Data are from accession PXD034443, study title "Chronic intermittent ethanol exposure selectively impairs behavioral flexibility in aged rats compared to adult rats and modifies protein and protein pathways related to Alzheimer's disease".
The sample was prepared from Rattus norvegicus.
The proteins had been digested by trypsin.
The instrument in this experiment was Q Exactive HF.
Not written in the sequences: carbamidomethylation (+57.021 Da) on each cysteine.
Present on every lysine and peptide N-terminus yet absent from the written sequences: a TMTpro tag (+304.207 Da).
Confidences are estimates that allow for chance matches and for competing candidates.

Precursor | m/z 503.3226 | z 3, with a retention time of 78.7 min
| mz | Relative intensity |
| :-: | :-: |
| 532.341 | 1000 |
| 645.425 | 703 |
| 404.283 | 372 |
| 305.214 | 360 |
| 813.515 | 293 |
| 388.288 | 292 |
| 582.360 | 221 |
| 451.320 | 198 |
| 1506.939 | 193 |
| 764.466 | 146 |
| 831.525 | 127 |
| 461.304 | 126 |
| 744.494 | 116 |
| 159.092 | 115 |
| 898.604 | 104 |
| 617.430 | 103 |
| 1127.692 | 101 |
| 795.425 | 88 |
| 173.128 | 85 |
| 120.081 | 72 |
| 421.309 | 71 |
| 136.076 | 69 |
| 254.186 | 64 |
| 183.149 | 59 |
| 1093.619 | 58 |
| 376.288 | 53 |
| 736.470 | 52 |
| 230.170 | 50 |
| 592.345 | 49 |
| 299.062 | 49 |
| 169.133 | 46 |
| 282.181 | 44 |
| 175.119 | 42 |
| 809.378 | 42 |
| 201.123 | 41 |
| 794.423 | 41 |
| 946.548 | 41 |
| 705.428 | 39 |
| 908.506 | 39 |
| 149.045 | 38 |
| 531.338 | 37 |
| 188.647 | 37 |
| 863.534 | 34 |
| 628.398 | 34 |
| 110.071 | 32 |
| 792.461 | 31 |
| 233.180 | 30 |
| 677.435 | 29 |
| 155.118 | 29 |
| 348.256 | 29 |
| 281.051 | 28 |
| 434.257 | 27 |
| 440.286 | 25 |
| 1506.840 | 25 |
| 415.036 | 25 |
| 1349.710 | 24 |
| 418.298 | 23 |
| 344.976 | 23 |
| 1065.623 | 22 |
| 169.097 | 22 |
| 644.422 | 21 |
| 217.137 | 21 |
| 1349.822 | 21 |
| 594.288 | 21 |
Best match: unknown